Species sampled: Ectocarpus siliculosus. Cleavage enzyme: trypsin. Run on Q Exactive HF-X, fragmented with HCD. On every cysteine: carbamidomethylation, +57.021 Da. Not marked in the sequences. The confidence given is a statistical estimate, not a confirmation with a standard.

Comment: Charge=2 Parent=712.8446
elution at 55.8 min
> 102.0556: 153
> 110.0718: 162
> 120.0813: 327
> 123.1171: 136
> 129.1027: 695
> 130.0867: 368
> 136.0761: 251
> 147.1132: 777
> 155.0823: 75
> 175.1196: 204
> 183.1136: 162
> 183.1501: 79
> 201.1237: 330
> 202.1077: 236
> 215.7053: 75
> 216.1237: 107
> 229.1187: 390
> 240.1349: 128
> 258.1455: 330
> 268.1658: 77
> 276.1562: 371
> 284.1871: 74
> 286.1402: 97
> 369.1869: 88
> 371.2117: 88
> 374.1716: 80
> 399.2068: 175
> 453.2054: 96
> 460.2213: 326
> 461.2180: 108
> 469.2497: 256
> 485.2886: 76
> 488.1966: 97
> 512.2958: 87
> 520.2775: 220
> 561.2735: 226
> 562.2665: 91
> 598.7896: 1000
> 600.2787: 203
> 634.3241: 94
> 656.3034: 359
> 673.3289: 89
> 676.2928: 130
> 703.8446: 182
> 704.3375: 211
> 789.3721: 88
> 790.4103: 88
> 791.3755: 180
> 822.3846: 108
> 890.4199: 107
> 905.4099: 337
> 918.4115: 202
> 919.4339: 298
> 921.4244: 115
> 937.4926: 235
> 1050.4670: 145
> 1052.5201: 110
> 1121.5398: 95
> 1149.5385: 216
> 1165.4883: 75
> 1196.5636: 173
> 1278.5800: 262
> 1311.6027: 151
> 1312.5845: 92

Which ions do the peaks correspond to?
147.1132 → y1
276.1562 → y2
520.2775 → y4
634.3241 → y5
937.4926 → y7
469.2497 → y7^2+
1052.5201 → y8
1196.5636 → y10
598.7896 → y10^2+
1311.6027 → y11
656.3034 → y11^2+
229.1187 → b2
286.1402 → b3
488.1966 → b5
791.3755 → b7
905.4099 → b8
453.2054 → b8^2+
1149.5385 → b10
1278.5800 → b11
129.1027 → y1-H2O
130.0867 → y1-NH3
1121.5398 → y9-H2O
561.2735 → y9-H2O^2+
201.1237 → a2
258.1455 → a3
703.8446 → precursor-H2O^2+
704.3375 → precursor-NH3^2+
374.1716 → int PFE
102.0556 → Imm-E
120.0813 → Imm-F

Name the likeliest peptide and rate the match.
LDGSDFRNPFEK
Conf.: firm, 99%
Other possibilities: none

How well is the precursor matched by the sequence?
The mass error is +1.0 ppm, as the calculated m/z is 712.8439.

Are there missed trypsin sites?
Count: 1. Location: after R7.

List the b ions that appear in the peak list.
b2, b3, b5, b7, b8, b10 and b11.

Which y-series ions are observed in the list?
y1, y2, y4, y5, y7, y8, y10 and y11.